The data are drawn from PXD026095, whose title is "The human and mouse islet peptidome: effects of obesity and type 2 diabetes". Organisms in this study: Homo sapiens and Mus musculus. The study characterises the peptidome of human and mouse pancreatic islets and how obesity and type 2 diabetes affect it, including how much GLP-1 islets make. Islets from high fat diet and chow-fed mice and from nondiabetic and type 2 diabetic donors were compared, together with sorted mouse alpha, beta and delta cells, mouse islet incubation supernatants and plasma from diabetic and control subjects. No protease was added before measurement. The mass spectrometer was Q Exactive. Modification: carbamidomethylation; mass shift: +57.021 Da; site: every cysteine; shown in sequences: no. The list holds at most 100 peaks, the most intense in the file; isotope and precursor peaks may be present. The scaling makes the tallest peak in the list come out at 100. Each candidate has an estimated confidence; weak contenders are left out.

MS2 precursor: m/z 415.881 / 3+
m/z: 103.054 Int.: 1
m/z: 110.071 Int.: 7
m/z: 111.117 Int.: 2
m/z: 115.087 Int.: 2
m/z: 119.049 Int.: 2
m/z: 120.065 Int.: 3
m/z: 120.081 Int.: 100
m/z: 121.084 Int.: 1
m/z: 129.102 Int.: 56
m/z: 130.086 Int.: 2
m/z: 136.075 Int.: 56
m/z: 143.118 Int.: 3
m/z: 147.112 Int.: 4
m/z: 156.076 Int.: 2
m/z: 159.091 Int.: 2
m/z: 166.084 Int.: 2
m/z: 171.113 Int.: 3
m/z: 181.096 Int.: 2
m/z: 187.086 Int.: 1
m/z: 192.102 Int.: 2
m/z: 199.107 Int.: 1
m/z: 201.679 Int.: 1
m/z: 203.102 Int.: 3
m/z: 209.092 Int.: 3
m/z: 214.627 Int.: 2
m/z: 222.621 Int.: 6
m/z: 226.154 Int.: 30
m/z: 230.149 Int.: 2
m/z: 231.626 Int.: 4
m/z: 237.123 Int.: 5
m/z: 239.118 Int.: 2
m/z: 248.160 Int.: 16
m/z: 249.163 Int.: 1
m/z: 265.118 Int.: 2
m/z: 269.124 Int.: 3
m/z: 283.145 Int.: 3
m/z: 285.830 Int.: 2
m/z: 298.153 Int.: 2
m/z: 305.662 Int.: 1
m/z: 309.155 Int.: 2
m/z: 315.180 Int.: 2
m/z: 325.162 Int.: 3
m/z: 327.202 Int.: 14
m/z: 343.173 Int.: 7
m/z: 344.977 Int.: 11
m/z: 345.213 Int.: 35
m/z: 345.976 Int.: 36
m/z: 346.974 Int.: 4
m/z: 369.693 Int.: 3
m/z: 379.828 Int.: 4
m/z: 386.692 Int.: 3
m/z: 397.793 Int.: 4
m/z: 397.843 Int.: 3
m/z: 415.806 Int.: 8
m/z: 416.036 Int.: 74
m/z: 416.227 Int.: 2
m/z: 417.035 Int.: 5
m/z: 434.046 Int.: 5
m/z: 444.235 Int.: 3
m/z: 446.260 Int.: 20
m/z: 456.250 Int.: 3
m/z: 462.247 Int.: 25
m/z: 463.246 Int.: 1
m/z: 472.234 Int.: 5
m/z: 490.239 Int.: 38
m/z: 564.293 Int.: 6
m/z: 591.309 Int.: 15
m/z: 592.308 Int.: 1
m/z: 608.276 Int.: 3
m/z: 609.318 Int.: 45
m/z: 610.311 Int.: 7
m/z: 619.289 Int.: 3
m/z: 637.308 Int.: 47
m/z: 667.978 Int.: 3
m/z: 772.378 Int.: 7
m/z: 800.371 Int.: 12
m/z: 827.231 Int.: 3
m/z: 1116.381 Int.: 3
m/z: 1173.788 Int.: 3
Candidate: ERGFFYTPKT [0.99]
Chemical formula: C59H84N14O16
Theoretical neutral mass: 1244.6190 Da
Intensity explained: 62%
Bond coverage: 7 of 9
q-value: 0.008
Neutral mass: 1244.621 Da
Matched peaks: 120.07 y1 | 120.08 immonium F | 121.08 immonium F M+1 | 136.08 immonium Y | 171.11 int(TP-28) | 181.10 int(TP-18) | 199.11 int(TP) | 214.63 y4-18^2+ | 226.15 int(PK) | 230.15 y2-18 | 237.12 int(YT-28) | 248.16 y2 | 249.16 y2 M+1 | 265.12 int(YT) | 269.12 b2-17 | 315.18 a3 | 325.16 b3-18 | 327.20 y3-18 | 343.17 b3 | 345.21 y3 | 369.69 y6-18^2+ | 446.26 y4 | 462.25 a4 | 463.25 a4 M+1 | 472.23 b4-18 | 490.24 b4 | 591.31 y5-18 | 592.31 y5-18 M+1 | 609.32 y5 | 637.31 b5 | 772.38 a6 | 800.37 b6